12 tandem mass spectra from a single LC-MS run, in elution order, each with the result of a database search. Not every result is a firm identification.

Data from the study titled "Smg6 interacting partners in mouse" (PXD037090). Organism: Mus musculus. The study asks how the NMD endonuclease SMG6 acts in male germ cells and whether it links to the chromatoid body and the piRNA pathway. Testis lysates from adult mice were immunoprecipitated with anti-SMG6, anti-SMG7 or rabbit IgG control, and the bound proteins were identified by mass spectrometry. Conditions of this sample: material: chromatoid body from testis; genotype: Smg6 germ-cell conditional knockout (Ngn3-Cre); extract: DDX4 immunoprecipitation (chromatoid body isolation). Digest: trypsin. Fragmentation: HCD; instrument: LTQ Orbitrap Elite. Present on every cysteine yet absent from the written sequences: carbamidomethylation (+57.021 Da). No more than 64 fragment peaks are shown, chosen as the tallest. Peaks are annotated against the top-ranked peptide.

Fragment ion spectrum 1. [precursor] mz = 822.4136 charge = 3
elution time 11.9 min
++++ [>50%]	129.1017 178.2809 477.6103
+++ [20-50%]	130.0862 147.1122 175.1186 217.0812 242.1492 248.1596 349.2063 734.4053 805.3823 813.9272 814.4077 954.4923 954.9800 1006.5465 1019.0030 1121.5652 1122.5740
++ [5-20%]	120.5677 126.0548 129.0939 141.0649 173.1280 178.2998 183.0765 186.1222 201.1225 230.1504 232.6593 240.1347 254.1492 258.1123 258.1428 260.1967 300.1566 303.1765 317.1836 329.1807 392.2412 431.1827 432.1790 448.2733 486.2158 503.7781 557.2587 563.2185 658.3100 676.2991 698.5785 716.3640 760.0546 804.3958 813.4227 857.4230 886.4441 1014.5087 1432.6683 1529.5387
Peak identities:
y1-H2O: 129.1017
y1-NH3: 130.0862
y1: 147.1122
y2-H2O: 230.1504
y2: 248.1596
b3: 300.1566
KEA internal: 329.1807
y3: 349.2063
y4: 448.2733
DLQE internal: 486.2158
y10(2+): 503.7781
b5: 557.2587
y7: 734.4053
b7: 814.4077
y10: 1006.5465
y11: 1121.5652
y11 iso1: 1122.5740
Top candidate: ADLQEKEAQESLDSGKNTAVTTK isolated at M+2
Confidence in the match: good
Competing matches: ADLQEKEAQ[+0.9840]ESLDSGKNTAVTTK isolated at M+1 (speculative)
The extra dalton could be deamidation or an isotope peak.

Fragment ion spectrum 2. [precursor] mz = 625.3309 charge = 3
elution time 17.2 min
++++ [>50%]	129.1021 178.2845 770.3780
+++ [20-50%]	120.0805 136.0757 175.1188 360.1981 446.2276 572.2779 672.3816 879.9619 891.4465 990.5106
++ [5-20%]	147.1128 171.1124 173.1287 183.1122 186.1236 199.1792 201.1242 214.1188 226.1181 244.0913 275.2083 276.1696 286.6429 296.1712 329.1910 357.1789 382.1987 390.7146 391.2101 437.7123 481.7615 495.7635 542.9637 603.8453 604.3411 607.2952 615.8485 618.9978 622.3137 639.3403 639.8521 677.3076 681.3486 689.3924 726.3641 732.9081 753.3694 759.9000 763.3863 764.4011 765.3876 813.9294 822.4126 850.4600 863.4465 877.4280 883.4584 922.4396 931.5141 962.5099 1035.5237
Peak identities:
immonium F: 120.0805
y1: 175.1188
y5(2+): 286.6429
y3: 360.1981
b6(2+): 382.1987
FRS internal: 391.2101
b7-NH3(2+): 437.7123
b7(2+): 446.2276
b8(2+): 495.7635
y5: 572.2779
parent-H2O(3+): 618.9978
b6: 763.3863
y7: 770.3780
y15(2+): 863.4465
y8: 883.4584
b7: 891.4465
b8: 990.5106
Top candidate: FFRSPQQVLPTPDGQR isolated at M+1
Confidence in the match: firm
Competing matches: nothing close

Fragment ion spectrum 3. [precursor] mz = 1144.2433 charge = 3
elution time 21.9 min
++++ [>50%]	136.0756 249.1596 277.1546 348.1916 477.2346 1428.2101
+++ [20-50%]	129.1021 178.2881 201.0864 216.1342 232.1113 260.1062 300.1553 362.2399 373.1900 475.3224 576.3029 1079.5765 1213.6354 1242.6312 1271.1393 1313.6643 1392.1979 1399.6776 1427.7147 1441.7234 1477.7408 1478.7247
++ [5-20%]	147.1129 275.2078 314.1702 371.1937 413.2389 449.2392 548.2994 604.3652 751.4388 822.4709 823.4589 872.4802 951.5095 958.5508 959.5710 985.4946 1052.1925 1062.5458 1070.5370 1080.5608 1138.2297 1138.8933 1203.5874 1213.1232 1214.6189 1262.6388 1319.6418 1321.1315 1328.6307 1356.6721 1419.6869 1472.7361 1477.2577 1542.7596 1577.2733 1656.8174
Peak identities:
a2: 232.1113
b2: 260.1062
b3: 373.1900
y8: 872.4802
b18(2+): 985.4946
parent-NH3(3+): 1138.2297
y11: 1203.5874
y25(2+): 1321.1315
y28(2+): 1472.7361
b28(2+): 1478.7247
y30-NH3(2+): 1577.2733
Top candidate: CVLIFGVPSRVPKDEQGSAADSEDSPTIEAVR isolated at M+1
Confidence in the match: fair
Competing matches: nothing close

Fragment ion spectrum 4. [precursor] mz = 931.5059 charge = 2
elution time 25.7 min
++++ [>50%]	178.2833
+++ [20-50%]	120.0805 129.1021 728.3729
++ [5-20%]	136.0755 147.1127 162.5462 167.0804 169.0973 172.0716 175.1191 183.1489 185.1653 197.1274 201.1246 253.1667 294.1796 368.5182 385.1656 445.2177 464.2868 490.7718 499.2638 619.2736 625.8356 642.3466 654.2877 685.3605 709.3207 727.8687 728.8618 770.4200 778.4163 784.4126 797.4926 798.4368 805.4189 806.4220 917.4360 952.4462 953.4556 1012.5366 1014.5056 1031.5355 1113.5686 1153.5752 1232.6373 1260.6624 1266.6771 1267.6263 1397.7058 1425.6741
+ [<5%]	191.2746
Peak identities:
immonium F: 120.0805
y1-H2O: 129.1021
y1: 147.1127
b2-NH3: 253.1667
y2: 294.1796
y4: 464.2868
b4: 499.2638
b6: 685.3605
b13(2+): 727.8687
b13(2+) iso1: 728.3729
b14(2+): 784.4126
b7: 798.4368
b9: 1012.5366
b10: 1113.5686
b11: 1260.6624
b12: 1397.7058
Top candidate: LRNDSVIVDTFHGLFK isolated at M+1
Confidence in the match: firm
Competing matches: nothing close

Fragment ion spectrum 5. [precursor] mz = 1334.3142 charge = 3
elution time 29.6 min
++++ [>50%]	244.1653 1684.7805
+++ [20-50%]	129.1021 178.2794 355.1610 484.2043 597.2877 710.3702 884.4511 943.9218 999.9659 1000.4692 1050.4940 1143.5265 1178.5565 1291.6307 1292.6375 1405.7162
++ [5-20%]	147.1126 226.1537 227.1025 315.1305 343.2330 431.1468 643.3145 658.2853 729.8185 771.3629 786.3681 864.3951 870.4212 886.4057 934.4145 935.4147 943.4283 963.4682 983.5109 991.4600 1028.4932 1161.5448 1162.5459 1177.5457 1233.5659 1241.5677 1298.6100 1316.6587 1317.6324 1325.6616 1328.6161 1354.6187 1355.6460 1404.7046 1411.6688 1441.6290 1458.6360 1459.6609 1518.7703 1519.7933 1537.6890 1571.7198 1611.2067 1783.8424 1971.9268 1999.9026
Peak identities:
y1-H2O: 129.1021
y1: 147.1126
y2-H2O: 226.1537
PE internal: 227.1025
y2: 244.1653
AEN internal: 315.1305
y3: 343.2330
PEQ internal: 355.1610
PEQE internal: 484.2043
PEQEI internal: 597.2877
PEQEIL internal: 710.3702
b13(2+): 729.8185
b14(2+): 786.3681
y7: 864.3951
b16(2+): 886.4057
b17-H2O(2+): 934.4145
b17(2+): 943.4283
b17(2+) iso1: 943.9218
y8: 963.4682
b18-NH3(2+): 991.4600
b18(2+): 999.9659
b18(2+) iso1: 1000.4692
b9: 1028.4932
y9: 1050.4940
b10: 1143.5265
y10-NH3: 1161.5448
y10-NH3 iso1: 1162.5459
y10: 1178.5565
b22(2+): 1241.5677
y11: 1291.6307
y11 iso1: 1292.6375
y12: 1404.7046
y12 iso1: 1405.7162
b13-NH3: 1441.6290
b13: 1458.6360
b14: 1571.7198
Top candidate: EKEERGEAVDEGEIAENLPEQEILIQSVCETMVPK isolated at M+2
Confidence in the match: good
Competing matches: EKEERGEAVDEGEIAEN[+0.9840]LPEQEILIQSVCETMVPK isolated at M+1 (speculative)
The extra dalton could be deamidation or an isotope peak.

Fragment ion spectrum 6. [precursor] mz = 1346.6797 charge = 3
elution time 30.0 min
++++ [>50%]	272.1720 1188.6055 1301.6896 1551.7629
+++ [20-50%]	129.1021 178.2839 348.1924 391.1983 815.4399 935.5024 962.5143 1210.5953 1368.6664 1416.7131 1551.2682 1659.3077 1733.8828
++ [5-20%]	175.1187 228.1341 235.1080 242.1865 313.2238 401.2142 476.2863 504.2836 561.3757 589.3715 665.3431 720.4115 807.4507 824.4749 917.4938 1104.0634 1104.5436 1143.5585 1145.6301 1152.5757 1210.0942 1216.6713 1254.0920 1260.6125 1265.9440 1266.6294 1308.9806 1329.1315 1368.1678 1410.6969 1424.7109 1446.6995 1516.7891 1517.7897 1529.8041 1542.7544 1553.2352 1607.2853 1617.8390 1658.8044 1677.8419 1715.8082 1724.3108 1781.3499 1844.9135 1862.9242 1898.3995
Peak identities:
y1: 175.1187
AY internal: 235.1080
b2: 242.1865
y2: 272.1720
b3: 313.2238
AYL internal: 348.1924
y3: 401.2142
b4: 476.2863
a5: 561.3757
b5: 589.3715
b6: 720.4115
b7: 807.4507
y7: 815.4399
b8-H2O: 917.4938
b8: 935.5024
y8: 962.5143
y19(2+): 1104.0634
b20-NH3(2+): 1143.5585
b10: 1145.6301
y10: 1188.6055
y21(2+): 1210.0942
y21(2+) iso1: 1210.5953
b11: 1216.6713
y22(2+): 1260.6125
y11: 1301.6896
y23(2+): 1329.1315
b24(2+): 1368.1678
b24(2+) iso1: 1368.6664
y12: 1416.7131
b25(2+): 1424.7109
b13: 1516.7891
b13 iso1: 1517.7897
y13: 1529.8041
y27-NH3(2+): 1542.7544
y27(2+): 1551.2682
y27(2+) iso1: 1551.7629
b14: 1617.8390
y29(2+): 1658.8044
y29(2+) iso1: 1659.3077
y30-NH3(2+): 1715.8082
y30(2+): 1724.3108
y15: 1733.8828
y16-NH3: 1844.9135
Top candidate: LKAYLMSQPLAYHTPDCGKQGFIDLPEFPFGLEPR isolated at M+2
Confidence in the match: firm
Competing matches: nothing close

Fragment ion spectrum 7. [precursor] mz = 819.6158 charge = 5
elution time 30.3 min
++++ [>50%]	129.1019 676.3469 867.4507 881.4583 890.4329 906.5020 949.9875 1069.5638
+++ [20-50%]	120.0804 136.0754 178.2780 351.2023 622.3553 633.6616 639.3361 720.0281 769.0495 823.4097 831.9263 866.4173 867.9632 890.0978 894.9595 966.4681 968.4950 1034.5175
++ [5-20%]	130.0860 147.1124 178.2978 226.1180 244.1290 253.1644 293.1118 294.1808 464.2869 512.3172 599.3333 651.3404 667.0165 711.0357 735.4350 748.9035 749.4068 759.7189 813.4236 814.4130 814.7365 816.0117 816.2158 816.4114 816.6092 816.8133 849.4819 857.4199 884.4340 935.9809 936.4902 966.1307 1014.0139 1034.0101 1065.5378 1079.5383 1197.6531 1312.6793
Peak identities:
immonium F: 120.0804
y1-H2O: 129.1019
y1-NH3: 130.0860
immonium Y: 136.0754
y1: 147.1124
DK internal: 244.1290
b2-NH3: 253.1644
YE internal: 293.1118
y2: 294.1808
y3: 351.2023
y4: 464.2869
b4: 512.3172
y11(2+): 599.3333
y6: 622.3553
b15(3+): 633.6616
b10(2+): 651.3404
b16(3+): 676.3469
b17(3+): 720.0281
y7: 735.4350
y14(2+): 748.9035
y14(2+) iso1: 749.4068
b18(3+): 769.0495
y15(2+): 813.4236
parent-NH3(5+): 816.0117
parent-NH3(5+) iso1: 816.2158
parent-NH3(5+) iso2: 816.4114
parent-NH3(5+) iso3: 816.6092
b19(3+): 823.4097
b13(2+): 831.9263
y8: 849.4819
b20(3+): 866.4173
b14(2+): 881.4583
b21(3+): 890.0978
b21(3+) iso1: 890.4329
y16(2+): 894.9595
y9: 906.5020
b15(2+): 949.9875
b23(3+): 966.1307
b23(3+) iso1: 966.4681
y17(2+): 968.4950
b16(2+): 1014.0139
y18(2+): 1034.0101
y18(2+) iso1: 1034.5175
y10: 1069.5638
b17(2+): 1079.5383
y11: 1197.6531
y12: 1312.6793
Top candidate: LRLEPFCTQRPYTVHQMFYEALDKYGNLSALGFK isolated at M+1
Confidence in the match: firm
Competing matches: nothing close

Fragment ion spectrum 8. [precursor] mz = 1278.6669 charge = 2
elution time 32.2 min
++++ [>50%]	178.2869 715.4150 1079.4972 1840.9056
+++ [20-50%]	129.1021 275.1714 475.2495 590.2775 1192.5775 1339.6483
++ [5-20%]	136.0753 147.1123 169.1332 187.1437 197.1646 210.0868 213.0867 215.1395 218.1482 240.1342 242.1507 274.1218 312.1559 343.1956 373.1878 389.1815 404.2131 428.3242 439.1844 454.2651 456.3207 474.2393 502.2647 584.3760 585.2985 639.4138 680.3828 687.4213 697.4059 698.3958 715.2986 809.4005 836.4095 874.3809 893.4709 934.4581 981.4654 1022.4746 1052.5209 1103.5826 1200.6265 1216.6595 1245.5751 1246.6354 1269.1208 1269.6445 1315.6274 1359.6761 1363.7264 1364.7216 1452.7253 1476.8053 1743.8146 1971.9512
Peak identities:
y1-H2O: 129.1021
immonium Y: 136.0753
y1: 147.1123
LT-CO internal: 187.1437
LT internal: 215.1395
y2: 218.1482
LQ internal: 242.1507
y3: 275.1714
TLQ internal: 343.1956
LQM internal: 373.1878
PYQ internal: 389.1815
y4: 404.2131
a4: 428.3242
b4: 456.3207
TLQM internal: 474.2393
y5: 475.2495
PYQL internal: 502.2647
b5: 584.3760
y6: 590.2775
a6: 687.4213
b6-H2O: 697.4059
b6-NH3: 698.3958
b6: 715.4150
y8: 836.4095
y10: 1022.4746
y11: 1079.4972
b9: 1103.5826
y12: 1192.5775
b10: 1216.6595
parent-NH3(2+): 1269.6445
y13: 1339.6483
b11: 1363.7264
b11 iso1: 1364.7216
y14: 1452.7253
b12: 1476.8053
y17: 1840.9056
y18: 1971.9512
Top candidate: KLTLQMPYQLFIGGEFVDAEGAK isolated at M+1
Confidence in the match: firm
Competing matches: nothing close

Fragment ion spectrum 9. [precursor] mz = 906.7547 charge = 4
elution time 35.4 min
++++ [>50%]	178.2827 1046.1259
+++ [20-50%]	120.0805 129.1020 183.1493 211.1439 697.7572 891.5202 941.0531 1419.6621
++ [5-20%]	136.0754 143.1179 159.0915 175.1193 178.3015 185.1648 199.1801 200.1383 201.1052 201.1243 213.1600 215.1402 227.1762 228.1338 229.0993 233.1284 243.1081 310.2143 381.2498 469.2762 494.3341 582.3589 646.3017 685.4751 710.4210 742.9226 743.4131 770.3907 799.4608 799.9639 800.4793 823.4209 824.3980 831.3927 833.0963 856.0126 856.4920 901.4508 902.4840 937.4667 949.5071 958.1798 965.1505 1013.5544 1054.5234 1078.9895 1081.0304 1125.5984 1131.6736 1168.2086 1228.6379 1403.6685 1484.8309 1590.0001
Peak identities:
immonium Y: 136.0754
y1: 175.1193
a2: 199.1801
y3-NH3(2+): 200.1383
b2: 227.1762
PLV internal: 310.2143
GIPL internal: 381.2498
b4: 469.2762
PLVAI internal: 494.3341
b5: 582.3589
y6: 685.4751
y19(3+): 697.7572
b6: 710.4210
y13(2+): 742.9226
y14(2+): 799.4608
y14(2+) iso1: 799.9639
y15(2+): 856.0126
y16(2+): 891.5202
y17(2+): 941.0531
y19(2+): 1046.1259
b12: 1419.6621
y13: 1484.8309
Top candidate: LLNQLQYCEEAGIPLVAIIGEQELKDGVIKLR isolated at M+1
Confidence in the match: good
Competing matches: nothing close

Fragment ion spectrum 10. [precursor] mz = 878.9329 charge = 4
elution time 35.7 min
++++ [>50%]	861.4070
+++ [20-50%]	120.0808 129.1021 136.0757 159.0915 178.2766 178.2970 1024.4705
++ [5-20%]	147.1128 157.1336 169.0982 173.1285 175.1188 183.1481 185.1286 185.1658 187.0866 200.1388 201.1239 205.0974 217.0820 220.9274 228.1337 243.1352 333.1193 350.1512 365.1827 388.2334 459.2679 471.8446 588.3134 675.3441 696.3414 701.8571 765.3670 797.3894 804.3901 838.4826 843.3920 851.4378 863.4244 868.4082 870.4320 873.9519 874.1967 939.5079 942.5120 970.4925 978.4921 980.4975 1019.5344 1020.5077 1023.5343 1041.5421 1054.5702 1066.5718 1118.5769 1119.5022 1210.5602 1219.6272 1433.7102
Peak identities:
immonium F: 120.0808
a2: 157.1336
immonium W: 159.0915
y1: 175.1188
b2: 185.1286
y3: 388.2334
y4: 459.2679
y5: 588.3134
y6: 675.3441
y7: 804.3901
y8-H2O: 843.3920
y8: 861.4070
b18-NH3(2+): 970.4925
b10: 1119.5022
Top candidate: AIANECQANFISIKGPELLTM[+15.9949]WFGESEANVR isolated at M+1
Confidence in the match: fair
Competing matches: AIANECQANFISIKGPELLTMW[+15.9949]FGESEANVR isolated at M+1 (speculative); AIANECQANFISIKGP[+15.9949]ELLTMWFGESEANVR isolated at M+1 (speculative)
The peaks do not settle the modification site.

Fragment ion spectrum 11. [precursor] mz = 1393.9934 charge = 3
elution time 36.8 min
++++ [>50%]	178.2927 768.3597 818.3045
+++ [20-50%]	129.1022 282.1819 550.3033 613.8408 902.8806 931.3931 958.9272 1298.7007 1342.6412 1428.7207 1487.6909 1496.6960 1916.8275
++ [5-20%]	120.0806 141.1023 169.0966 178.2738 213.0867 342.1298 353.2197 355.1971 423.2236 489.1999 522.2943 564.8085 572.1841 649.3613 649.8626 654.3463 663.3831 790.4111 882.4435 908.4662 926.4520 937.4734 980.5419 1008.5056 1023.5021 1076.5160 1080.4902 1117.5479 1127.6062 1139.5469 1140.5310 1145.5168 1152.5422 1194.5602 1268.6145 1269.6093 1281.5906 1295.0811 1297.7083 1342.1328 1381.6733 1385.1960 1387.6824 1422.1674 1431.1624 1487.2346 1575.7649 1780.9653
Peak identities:
immonium F: 120.0806
y1-H2O: 129.1022
PDE internal: 342.1298
PSLG internal: 355.1971
MEID internal: 489.1999
y5: 550.3033
y6: 663.3831
b7: 790.4111
y8: 908.4662
b8: 937.4734
y16(2+): 958.9272
b9: 1008.5056
y9: 1023.5021
b10: 1139.5469
y10: 1152.5422
b11: 1268.6145
b11 iso1: 1269.6093
y11: 1281.5906
y24(2+): 1342.1328
y24(2+) iso1: 1342.6412
b12: 1381.6733
parent-H2O(3+): 1387.6824
b13: 1496.6960
b14-H2O: 1575.7649
y16: 1916.8275
Top candidate: VKGYDNLFAMEIDPSLGVAELPDEFFEEDNMLSMGKK isolated at M+1
Confidence in the match: good
Competing matches: nothing close

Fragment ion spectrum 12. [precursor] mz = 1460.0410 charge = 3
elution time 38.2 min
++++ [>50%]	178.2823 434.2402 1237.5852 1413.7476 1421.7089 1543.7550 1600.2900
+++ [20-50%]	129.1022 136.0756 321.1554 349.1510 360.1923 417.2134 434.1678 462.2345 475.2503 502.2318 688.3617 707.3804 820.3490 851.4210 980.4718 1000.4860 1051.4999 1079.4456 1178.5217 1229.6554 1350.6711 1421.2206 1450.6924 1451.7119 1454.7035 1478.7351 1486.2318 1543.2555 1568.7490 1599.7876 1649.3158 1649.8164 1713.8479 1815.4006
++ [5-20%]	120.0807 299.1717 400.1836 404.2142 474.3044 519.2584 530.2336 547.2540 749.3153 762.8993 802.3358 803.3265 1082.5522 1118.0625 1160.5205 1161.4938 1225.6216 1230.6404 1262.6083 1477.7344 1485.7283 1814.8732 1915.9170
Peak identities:
immonium F: 120.0807
y1-H2O: 129.1022
immonium Y: 136.0756
VAQ internal: 299.1717
GNDL internal: 400.1836
y3: 404.2142
y7-H2O(2+): 417.2134
b4: 434.1678
y4: 475.2503
a5: 519.2584
b5: 547.2540
y6: 688.3617
b7: 749.3153
b8-H2O: 802.3358
b8-NH3: 803.3265
b8: 820.3490
y7: 851.4210
y8: 980.4718
y9: 1051.4999
b10: 1079.4456
b11-H2O: 1160.5205
b11-NH3: 1161.4938
b11: 1178.5217
y21(2+): 1225.6216
y10: 1237.5852
y11: 1350.6711
y25(2+): 1421.7089
y26-NH3(2+): 1477.7344
y26(2+): 1486.2318
y27(2+): 1543.7550
y28(2+): 1600.2900
y29(2+): 1649.8164
y30(2+): 1713.8479
y32(2+): 1814.8732
y34(2+): 1915.9170
Top candidate: FGNDLSDAMQVLDEGSFTTLASLN[+0.9840]ELEKIWAEYNVAQEK isolated at M+1
Confidence in the match: fair
Competing matches: FGNDLSDAMQVLDEGSFTTLASLNELEKIWAEYNVAQEK isolated at M+2 (speculative)
The extra dalton could be deamidation or an isotope peak.